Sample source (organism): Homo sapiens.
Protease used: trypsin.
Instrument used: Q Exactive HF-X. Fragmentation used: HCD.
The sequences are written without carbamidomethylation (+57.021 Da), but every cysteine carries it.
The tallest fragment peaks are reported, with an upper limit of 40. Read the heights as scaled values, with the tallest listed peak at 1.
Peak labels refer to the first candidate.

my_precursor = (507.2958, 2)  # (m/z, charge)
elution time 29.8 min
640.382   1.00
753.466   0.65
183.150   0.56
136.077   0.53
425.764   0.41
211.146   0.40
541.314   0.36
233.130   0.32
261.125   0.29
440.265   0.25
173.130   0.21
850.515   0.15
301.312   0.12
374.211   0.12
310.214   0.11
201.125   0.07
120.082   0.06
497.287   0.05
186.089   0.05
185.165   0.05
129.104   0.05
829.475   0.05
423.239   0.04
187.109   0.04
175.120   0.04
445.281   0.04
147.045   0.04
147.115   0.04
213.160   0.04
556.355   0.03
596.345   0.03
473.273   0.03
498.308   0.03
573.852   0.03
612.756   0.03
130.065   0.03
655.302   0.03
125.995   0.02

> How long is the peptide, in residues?
9 residues long.

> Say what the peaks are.
- 187.109: y2
- 440.265: y4
- 541.314: y5
- 640.382: y6
- 753.466: y7
- 850.515: y8
- 425.764: y8++
- 261.125: b2
- 374.211: b3
- 423.239: y4-NH3
- 233.130: a2
- 173.130: VT-CO internal
- 183.150: PI-CO internal
- 185.165: IV-CO internal
- 201.125: VT internal
- 211.146: PI internal
- 213.160: IV internal
- 310.214: PIV internal
- 136.077: immonium Y

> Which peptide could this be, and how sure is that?
* YPIVTPRPA - high

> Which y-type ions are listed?
y2, y4, y5, y6, y7 and y8.